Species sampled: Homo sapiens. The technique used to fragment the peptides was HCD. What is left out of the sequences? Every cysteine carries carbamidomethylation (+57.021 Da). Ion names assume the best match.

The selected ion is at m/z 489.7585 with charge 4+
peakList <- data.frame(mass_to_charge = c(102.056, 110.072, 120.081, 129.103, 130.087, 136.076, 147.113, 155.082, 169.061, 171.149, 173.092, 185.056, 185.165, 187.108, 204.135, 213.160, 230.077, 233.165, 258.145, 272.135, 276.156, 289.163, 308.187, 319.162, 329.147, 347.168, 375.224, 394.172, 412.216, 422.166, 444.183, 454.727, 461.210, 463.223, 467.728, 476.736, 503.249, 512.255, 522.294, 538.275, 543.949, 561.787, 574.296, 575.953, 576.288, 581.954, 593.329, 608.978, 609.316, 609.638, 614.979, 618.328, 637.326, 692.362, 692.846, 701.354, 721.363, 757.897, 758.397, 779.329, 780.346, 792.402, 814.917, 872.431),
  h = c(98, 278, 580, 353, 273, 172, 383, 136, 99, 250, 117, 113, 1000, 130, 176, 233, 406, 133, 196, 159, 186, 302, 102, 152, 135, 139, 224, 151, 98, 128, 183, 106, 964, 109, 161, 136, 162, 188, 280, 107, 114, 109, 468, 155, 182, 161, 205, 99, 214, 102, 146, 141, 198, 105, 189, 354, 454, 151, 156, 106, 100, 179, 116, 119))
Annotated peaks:
* 110.07 = imm(H)
* 120.08 = imm(F)
* 155.08 = int(TA-H2O)
* 173.09 = int(TA)
* 185.17 = a2
* 213.16 = b2
* 230.08 = int(DN)
* 272.14 = y2-NH3
* 289.16 = y2
* 329.15 = int(VDN)
* 444.18 = y4-NH3
* 461.21 = y4
* 574.30 = y5
* 581.95 = y15^3
* 614.98 = y16^3
* 618.33 = b11^2
* 637.33 = y11^2
* 692.85 = y12-NH3^2
* 701.35 = y12^2
* 721.36 = y6
* 757.90 = y13^2
* 758.40 = y13^2 isotope
* 792.40 = y7
* 814.92 = y14^2
* 872.43 = y15^2
Assignment: IVDNLQSRHTAFIGDRN
Match probability: 99%
Alternatives: none found
Modified residues: none | Molecular formula: C83H134N28O27 | Theoretical neutral mass: 1954.9973 Da | Backbone bonds with an ion: 11 of 16 | Protein match: Phosphopantothenate--cysteine ligase (PPCS, Q9HAB8) | Location: 295-311 | Taxon: Homo sapiens | Precursor neutral mass: 1955.005 Da | Stretches of unproven order: S7-T10, G14-D15, R16-N17